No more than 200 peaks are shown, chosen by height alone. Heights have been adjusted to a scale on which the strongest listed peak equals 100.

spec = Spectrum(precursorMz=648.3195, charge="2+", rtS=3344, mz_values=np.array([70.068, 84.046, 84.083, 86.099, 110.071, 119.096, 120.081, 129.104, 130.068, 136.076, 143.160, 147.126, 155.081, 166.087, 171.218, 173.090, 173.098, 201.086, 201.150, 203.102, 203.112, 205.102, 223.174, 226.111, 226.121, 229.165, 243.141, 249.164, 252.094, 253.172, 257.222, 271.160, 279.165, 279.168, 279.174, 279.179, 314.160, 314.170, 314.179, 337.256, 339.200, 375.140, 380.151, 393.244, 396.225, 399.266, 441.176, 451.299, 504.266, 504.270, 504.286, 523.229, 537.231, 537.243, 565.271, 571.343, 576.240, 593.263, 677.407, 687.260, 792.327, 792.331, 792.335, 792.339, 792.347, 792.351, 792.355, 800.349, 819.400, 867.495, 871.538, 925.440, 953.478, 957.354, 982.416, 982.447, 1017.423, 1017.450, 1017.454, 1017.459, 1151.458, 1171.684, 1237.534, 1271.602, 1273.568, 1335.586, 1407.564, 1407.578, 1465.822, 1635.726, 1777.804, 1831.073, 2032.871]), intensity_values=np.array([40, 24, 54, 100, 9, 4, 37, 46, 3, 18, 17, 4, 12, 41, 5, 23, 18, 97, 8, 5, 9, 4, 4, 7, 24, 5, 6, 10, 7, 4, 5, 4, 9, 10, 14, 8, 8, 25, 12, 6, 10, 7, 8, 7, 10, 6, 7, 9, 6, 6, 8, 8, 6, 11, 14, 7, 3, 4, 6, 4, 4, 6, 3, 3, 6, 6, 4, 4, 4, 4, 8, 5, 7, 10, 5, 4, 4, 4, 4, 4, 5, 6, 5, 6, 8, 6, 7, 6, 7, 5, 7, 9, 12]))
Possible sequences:
1. AELYGSNGPQLF: 90%
PTMs: none; Formula: C59H86N14O19; Explained intensity: 37%; Bond coverage: 6 of 11; Precursor neutral mass: 1294.624 Da; Order not fixed by the main ion series: A1-E2, G5-G8, P9-Q10
Peak annotations: 86.099 is imm(L/I); 120.081 is imm(F); 136.076 is imm(Y); 166.087 is y1; 173.090 is a2; 201.086 is b2; 279.168 is y2; 314.170 is b3; 339.200 is int PQL; 396.225 is int GPQL; 504.286 is y4; 792.351 is b8; 819.400 is y8; 982.447 is y9; 1017.459 is b10

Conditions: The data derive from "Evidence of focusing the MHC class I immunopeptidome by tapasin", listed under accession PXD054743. Sample species: Homo sapiens. Take into account that no protease digestion was applied to these peptides. Run on TripleTOF 5600.